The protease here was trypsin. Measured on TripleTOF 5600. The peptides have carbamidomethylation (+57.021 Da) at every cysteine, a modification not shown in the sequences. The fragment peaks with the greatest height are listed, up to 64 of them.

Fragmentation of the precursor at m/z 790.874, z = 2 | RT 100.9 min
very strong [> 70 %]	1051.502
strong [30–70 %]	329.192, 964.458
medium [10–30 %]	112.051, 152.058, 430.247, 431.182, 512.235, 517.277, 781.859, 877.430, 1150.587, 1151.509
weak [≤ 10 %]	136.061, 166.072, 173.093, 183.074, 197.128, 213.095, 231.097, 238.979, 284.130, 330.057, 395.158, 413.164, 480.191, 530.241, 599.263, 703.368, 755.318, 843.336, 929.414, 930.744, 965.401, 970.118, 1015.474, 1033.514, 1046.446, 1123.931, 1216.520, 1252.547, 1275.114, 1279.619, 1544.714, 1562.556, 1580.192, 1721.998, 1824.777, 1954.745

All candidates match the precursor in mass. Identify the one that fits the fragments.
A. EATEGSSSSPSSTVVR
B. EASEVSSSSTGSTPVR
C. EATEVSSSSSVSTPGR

EATEVSSSSSVSTPGR, option C. Matched b and y ions per candidate: 3 for A, 1 for B and 14 for C.

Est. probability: 99%
Fragment annotation:
ion	m/z
y3	329.19
y4	430.25
y5	517.28
y7	703.37
y9	877.43
y10	964.46
y11	1051.50
y12	1150.59
y13	1279.62
b4	431.18
b5	530.24
b10	965.40
b12	1151.51
b13	1252.55
b2-H2O	183.07
b4-H2O	413.16
b5-H2O	512.24
b6-H2O	599.26
b11-H2O	1046.45
a2	173.09
precursor-H2O^2+	781.86
internal TE	231.10